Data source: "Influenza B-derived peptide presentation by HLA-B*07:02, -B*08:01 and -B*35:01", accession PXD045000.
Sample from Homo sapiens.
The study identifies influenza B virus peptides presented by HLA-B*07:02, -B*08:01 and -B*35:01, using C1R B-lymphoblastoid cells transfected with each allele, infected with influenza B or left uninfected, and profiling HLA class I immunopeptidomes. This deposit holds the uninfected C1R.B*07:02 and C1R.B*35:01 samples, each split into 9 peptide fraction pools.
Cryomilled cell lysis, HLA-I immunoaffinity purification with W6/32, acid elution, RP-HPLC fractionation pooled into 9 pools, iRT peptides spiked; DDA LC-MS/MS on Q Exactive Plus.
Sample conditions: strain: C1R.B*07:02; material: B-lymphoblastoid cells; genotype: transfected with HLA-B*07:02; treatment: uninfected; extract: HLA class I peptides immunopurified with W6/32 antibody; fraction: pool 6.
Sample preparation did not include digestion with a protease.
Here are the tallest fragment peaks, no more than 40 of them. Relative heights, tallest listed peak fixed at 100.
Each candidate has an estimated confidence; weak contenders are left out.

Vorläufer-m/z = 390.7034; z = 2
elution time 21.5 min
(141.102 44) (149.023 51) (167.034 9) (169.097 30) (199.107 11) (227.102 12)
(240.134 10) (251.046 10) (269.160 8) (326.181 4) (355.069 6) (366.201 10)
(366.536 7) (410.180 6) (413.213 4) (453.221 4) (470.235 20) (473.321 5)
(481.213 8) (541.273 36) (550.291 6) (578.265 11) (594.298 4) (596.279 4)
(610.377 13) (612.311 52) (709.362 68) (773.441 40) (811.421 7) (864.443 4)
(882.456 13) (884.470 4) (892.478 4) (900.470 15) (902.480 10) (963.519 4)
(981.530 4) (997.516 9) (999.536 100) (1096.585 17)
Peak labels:
m/z 269.160: y2
m/z 326.181: y3
m/z 413.213: y4
m/z 470.235: y5
m/z 541.273: y6
m/z 612.311: y7
m/z 709.362: y8
m/z 169.097: b2
m/z 240.134: b3
m/z 594.298: y7-H2O
m/z 141.102: a2
Best match: APAAGSGHL (confidence 99%)
Elemental formula: C33H53N11O11; Precursor mass error: -0.5 ppm; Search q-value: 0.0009; Protein's organism: Homo sapiens; Measured neutral mass: 779.392 Da
Likely interfering peptide: APPEYHRKAV (3+), giving y4 473.321, y5 610.377, y6 773.441, y7 902.480, y8 999.536, y9 1096.585